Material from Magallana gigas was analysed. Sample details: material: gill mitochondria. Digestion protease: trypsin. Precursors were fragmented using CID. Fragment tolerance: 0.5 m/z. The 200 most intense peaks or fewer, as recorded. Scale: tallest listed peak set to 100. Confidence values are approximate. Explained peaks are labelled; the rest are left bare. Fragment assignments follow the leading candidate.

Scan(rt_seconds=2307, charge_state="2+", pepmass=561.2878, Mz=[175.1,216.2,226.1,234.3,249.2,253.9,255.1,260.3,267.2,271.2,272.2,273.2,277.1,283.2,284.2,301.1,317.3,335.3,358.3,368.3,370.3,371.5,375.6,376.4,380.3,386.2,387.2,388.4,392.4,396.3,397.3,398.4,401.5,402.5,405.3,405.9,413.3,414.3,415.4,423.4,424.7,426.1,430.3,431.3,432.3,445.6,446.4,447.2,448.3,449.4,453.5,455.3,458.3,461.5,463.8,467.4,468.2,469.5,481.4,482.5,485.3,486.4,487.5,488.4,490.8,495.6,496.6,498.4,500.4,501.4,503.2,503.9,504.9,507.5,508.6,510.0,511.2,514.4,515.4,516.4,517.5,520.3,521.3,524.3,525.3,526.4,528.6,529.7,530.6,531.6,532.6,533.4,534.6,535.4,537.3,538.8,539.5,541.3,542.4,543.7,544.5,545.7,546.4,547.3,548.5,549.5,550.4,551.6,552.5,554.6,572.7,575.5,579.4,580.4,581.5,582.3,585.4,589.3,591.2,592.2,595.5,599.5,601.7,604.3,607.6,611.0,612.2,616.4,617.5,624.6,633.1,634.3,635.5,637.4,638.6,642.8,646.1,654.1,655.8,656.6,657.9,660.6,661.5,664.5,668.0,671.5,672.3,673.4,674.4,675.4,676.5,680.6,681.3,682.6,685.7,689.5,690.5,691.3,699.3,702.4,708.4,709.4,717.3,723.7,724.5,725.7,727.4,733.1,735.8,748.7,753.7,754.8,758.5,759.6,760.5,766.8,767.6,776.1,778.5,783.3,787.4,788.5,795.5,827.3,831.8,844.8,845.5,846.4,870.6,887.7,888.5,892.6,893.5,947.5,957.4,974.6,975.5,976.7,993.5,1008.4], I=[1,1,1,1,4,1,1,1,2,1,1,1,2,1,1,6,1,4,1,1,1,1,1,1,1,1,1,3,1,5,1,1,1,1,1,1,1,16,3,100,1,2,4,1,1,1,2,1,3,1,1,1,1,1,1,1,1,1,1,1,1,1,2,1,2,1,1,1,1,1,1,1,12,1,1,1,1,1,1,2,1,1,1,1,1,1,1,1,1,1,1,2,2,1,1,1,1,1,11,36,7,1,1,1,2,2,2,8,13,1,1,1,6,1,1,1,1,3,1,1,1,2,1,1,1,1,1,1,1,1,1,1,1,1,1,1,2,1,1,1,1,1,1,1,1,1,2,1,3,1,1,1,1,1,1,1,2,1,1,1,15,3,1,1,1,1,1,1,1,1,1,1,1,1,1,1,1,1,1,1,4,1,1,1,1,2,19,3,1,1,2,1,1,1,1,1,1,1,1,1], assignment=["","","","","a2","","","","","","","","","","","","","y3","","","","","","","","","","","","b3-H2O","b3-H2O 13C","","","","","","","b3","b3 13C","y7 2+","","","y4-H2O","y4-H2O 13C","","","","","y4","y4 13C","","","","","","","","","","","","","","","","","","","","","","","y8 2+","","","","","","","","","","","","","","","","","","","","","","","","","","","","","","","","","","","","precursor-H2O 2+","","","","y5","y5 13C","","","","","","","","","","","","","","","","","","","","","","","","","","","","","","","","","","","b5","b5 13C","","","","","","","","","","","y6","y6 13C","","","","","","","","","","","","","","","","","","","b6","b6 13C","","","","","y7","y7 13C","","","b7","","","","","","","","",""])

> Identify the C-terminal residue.
Lysine, i.e. K.

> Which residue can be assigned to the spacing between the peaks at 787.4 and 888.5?
Taking the difference yields 101.1, in agreement with threonine (T), residue mass 101.0.

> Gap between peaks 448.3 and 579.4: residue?
It works out to 131.1, which fits methionine (M) (residue mass 131.0).

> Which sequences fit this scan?
LYHEMITSK
Probability: 99%